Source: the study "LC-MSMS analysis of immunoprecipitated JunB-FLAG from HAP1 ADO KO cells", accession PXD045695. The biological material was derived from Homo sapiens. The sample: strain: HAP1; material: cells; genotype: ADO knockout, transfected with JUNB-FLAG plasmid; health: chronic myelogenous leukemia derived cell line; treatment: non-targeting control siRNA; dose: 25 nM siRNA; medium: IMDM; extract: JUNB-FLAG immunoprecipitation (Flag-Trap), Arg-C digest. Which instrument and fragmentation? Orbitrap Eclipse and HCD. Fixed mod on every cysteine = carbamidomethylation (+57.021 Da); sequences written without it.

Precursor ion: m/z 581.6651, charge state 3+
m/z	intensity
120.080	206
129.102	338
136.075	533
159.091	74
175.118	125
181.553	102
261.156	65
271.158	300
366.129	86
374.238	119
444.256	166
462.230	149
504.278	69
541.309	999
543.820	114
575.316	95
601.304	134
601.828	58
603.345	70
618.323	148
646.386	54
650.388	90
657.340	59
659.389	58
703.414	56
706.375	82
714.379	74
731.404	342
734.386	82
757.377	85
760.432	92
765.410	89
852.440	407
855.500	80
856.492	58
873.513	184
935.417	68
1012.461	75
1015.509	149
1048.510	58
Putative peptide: GVFNKLTLLTDPPTAR
Assignment confidence: 90%
Precursor mass error: +0.5 ppm | Intensity explained: 43% | Protein match: Vacuolar protein sorting-associated protein 11 homolog (VPS11, Q9H270) | Location: 905-920
Marked peaks:
120.080	206	immonium F
129.102	338	a2
136.075	533	none
159.091	74	none
175.118	125	y1
181.553	102	none
261.156	65	none
271.158	300	y5^2+
366.129	86	none
374.238	119	none
444.256	166	y4
462.230	149	none
504.278	69	none
541.309	999	y5
543.820	114	none
575.316	95	none
601.304	134	none
601.828	58	none
603.345	70	none
618.323	148	none
646.386	54	none
650.388	90	none
657.340	59	none
659.389	58	b6
703.414	56	none
706.375	82	none
714.379	74	none
731.404	342	none
734.386	82	none
757.377	85	y7
760.432	92	b7
765.410	89	none
852.440	407	none
855.500	80	b8-H2O
856.492	58	b8-NH3
873.513	184	b8
935.417	68	none
1012.461	75	none
1015.509	149	none
1048.510	58	none